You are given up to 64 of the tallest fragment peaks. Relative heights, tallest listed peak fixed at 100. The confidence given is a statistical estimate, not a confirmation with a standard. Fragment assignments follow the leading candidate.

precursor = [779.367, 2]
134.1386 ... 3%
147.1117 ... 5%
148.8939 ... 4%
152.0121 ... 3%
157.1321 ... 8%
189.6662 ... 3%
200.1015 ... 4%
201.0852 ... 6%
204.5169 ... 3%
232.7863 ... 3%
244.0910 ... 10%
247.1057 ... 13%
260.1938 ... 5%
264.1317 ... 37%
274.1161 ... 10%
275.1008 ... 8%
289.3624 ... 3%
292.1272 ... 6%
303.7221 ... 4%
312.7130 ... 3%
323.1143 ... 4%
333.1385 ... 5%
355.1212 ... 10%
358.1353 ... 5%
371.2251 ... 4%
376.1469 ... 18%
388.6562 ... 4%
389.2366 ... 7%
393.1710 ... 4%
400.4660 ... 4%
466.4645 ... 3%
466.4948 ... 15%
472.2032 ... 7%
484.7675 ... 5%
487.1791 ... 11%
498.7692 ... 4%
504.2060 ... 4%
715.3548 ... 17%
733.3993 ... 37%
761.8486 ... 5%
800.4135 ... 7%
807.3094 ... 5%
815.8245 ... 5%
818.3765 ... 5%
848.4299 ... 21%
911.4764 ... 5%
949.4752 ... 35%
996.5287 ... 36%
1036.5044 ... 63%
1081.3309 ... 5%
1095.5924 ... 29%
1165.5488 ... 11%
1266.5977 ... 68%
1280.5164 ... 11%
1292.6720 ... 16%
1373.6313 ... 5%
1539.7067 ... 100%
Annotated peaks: 147.1117 (y1) | 260.1938 (y2) | 389.2366 (y3) | 733.3993 (y7) | 848.4299 (y8) | 949.4752 (y9) | 1036.5044 (y10) | 1165.5488 (y11) | 1266.5977 (y12) | 292.1272 (b2) | 393.1710 (b3) | 371.2251 (y3-H2O) | 274.1161 (b2-H2O) | 275.1008 (b2-NH3) | 376.1469 (b3-NH3) | 504.2060 (b4-H2O) | 807.3094 (b7-H2O) | 1280.5164 (b12-H2O) | 264.1317 (a2)
Leading candidate: QYTESTDGSSIEIK
Chance of being right: 0.99
PTMs: none; Elemental formula: C65H104N16O28; Backbone bonds with an ion: 9 of 13; Protein: Probable alpha,alpha-trehalose-phosphate synthase [UDP-forming] 7 (TPS7, Q9LMI0); Location: 685-698; Organism: Arabidopsis thaliana; Precursor neutral mass: 1556.719 Da

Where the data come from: The origin of the sample is Arabidopsis thaliana. Experimental condition: strain: Col-0; extract: anti-YFP co-immunoprecipitate. Enzyme: trypsin. Spectra from Q Exactive. Where isotope peaks gave a fragment's charge, it was converted to its singly charged m/z.